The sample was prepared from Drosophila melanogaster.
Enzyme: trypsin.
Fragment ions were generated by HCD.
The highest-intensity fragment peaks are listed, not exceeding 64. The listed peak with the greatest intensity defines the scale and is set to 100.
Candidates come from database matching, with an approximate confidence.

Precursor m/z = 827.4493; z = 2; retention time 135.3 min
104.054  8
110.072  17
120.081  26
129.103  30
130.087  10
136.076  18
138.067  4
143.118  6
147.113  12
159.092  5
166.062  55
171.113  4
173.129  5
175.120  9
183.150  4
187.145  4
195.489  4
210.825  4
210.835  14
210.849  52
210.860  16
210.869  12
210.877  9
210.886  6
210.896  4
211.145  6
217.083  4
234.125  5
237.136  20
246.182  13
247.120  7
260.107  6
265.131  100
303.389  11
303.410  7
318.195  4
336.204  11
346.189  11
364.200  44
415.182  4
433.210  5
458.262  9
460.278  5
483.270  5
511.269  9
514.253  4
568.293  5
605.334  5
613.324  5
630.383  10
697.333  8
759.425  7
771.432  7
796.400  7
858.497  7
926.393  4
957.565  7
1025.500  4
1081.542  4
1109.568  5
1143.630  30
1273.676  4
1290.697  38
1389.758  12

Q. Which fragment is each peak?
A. imm H at 110.07, imm F at 120.08, y1-H2O at 129.10, y1-NH3 at 130.09, a1 at 138.07, internal-GL-CO at 143.12, y1 at 147.11, b1 at 166.06, internal-GL at 171.11, a2 at 237.14, y2 at 246.18, b2-H2O at 247.12, b2 at 265.13, a3 at 336.20, b3-H2O at 346.19, b3 at 364.20, internal-EGLD at 415.18, internal-VFGE at 433.21, y4 at 460.28, a4 at 483.27, b4 at 511.27, b5 at 568.29, y6 at 630.38, b6 at 697.33, y7 at 759.43, b7 at 796.40, y8 at 858.50, y9 at 957.57, b10 at 1081.54, y11 at 1143.63, y12-NH3 at 1273.68, y12 at 1290.70, y13 at 1389.76

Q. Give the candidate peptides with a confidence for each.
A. [Formyl]-HVVFGEVVEGLDVVK, fairly high

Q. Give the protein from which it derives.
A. Peptidyl-prolyl cis-trans isomerase (Cyp1, P25007), residues 189 to 203 (other genes whose proteins hold it: 1).